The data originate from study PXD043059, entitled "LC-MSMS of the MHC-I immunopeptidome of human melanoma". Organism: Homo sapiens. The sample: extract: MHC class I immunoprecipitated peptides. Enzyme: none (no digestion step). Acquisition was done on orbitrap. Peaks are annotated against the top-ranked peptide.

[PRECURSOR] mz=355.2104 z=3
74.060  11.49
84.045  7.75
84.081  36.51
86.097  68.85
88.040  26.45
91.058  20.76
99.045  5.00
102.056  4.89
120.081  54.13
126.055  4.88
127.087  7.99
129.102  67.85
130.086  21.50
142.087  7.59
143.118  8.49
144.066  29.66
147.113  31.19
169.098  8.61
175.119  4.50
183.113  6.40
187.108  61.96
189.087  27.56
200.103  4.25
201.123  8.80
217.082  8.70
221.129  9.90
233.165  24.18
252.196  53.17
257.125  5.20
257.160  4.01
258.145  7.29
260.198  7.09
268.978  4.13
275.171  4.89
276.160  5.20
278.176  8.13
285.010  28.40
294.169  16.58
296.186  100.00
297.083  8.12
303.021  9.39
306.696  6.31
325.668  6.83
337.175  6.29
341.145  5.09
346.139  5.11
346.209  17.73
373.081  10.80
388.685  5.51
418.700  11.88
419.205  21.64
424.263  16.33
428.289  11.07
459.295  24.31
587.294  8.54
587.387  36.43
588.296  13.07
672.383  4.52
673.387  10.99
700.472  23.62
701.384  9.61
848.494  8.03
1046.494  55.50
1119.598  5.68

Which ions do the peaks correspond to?
y1 +K 147.11
y1^2+ 74.06
y2 +Q 275.17
y3 +A 346.21
y4 +I 459.30
y5 +K 587.39
y6 +I 700.47
b2 +DT 217.08
y1-18 129.10
y1-17 130.09
y2-18 257.16
y2-17 258.15
b3-18 346.14
b6-17 701.38
a1 88.04
a2 189.09
imm(Q-17) 84.05
imm(K-17) 84.08
imm(L/I) 86.10
imm(F) 120.08

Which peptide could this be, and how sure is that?
DTFIKIAQK
Posterior probability: 0.99

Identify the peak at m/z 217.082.
The m/z 217.082 peak is b2, meaning the first 2 residues (DT), charge 1+.

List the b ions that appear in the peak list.
b2.